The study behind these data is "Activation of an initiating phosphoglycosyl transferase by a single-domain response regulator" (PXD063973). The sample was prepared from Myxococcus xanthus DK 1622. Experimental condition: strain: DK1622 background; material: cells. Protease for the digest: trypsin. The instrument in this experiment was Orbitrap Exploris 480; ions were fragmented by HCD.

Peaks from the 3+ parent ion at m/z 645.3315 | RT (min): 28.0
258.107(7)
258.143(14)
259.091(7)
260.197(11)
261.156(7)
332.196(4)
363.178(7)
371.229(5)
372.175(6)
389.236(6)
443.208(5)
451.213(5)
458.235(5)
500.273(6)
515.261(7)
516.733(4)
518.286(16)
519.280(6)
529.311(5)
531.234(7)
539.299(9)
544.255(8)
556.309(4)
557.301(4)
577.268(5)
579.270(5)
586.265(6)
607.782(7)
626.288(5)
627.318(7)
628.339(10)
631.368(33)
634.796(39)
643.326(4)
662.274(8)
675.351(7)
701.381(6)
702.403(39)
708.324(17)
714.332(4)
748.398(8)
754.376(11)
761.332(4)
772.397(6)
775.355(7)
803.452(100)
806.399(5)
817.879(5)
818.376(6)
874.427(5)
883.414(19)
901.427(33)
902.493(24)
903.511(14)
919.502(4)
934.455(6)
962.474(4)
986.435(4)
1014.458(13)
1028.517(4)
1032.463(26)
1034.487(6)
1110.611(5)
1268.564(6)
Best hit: EQLKGSEEMVTAIEEIK [0.99]
Modified residues: none
Calculated mass: 1932.9714 Da
Precursor mass error: +0.7 ppm
Share of listed intensity explained: 52%
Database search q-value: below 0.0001
Order taken from the database: E1-Q2, L3-G5, S6-E7, I16-K17
Annotation:
258.107(7) (b2)
258.143(14) (unknown)
259.091(7) (internal-EE)
260.197(11) (y2)
261.156(7) (unknown)
332.196(4) (unknown)
363.178(7) (unknown)
371.229(5) (y3-H2O)
372.175(6) (internal-IEE)
389.236(6) (y3)
443.208(5) (unknown)
451.213(5) (b8++)
458.235(5) (unknown)
500.273(6) (y4-H2O)
515.261(7) (unknown)
516.733(4) (b9++)
518.286(16) (y4)
519.280(6) (unknown)
529.311(5) (unknown)
531.234(7) (unknown)
539.299(9) (unknown)
544.255(8) (unknown)
556.309(4) (b5)
557.301(4) (unknown)
577.268(5) (unknown)
579.270(5) (unknown)
586.265(6) (unknown)
607.782(7) (b11-H2O++)
626.288(5) (unknown)
627.318(7) (unknown)
628.339(10) (unknown)
631.368(33) (y5)
634.796(39) (unknown)
643.326(4) (unknown)
662.274(8) (unknown)
675.351(7) (unknown)
701.381(6) (unknown)
702.403(39) (y6)
708.324(17) (unknown)
714.332(4) (unknown)
748.398(8) (unknown)
754.376(11) (b7-H2O)
761.332(4) (unknown)
772.397(6) (b7)
775.355(7) (unknown)
803.452(100) (y7)
806.399(5) (unknown)
817.879(5) (unknown)
818.376(6) (unknown)
874.427(5) (unknown)
883.414(19) (b8-H2O)
901.427(33) (b8)
902.493(24) (unknown)
903.511(14) (unknown)
919.502(4) (unknown)
934.455(6) (unknown)
962.474(4) (unknown)
986.435(4) (unknown)
1014.458(13) (b9-H2O)
1028.517(4) (unknown)
1032.463(26) (b9)
1034.487(6) (unknown)
1110.611(5) (unknown)
1268.564(6) (unknown)